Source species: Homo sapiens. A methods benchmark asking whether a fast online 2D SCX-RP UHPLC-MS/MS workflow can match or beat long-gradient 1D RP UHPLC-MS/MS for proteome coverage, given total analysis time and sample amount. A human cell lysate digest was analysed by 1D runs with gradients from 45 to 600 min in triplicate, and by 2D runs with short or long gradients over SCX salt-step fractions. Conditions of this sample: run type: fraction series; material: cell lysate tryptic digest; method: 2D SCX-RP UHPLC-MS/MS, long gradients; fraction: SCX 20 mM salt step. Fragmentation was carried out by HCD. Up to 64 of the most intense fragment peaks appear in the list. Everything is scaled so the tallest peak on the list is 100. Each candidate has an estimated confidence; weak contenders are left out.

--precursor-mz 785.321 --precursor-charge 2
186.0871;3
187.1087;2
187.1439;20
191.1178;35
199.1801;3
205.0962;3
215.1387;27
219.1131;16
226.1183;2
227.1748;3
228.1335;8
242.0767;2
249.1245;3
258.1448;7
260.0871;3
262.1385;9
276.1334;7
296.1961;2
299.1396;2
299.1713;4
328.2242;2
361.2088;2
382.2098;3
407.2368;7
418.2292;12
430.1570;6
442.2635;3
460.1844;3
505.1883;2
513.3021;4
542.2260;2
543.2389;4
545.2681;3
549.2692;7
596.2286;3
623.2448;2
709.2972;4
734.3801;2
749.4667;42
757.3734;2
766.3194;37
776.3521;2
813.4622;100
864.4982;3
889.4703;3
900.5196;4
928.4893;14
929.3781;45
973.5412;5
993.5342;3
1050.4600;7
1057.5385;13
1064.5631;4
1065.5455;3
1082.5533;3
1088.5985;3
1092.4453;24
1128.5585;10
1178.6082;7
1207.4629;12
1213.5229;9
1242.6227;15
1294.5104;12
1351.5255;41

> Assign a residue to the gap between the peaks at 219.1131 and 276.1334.
A gap of 57.0203 fits glycine (G), residue mass 57.0215.

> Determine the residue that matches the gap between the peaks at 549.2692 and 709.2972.
Observed 160.0280, residue mass 160.0306, matched to cysteine (C) with carbamidomethylation.

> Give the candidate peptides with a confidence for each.
AFGSDYYGC(+57.02)MGVDK (0.99)

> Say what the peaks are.
y2 = 262.1385 | y3 = 361.2088 | y4 = 418.2292 | y5 = 549.2692 | y6 = 709.2972 | y7 = 766.3194 | y8 = 929.3781 | y9 = 1092.4453 | y10 = 1207.4629 | y11 = 1294.5104 | y12 = 1351.5255 | b2 = 219.1131 | b3 = 276.1334 | b5-H2O = 460.1844 | b6-H2O = 623.2448 | a2 = 191.1178 | int FG = 205.0962 | int GSD-H2O = 242.0767 | int GSD = 260.0871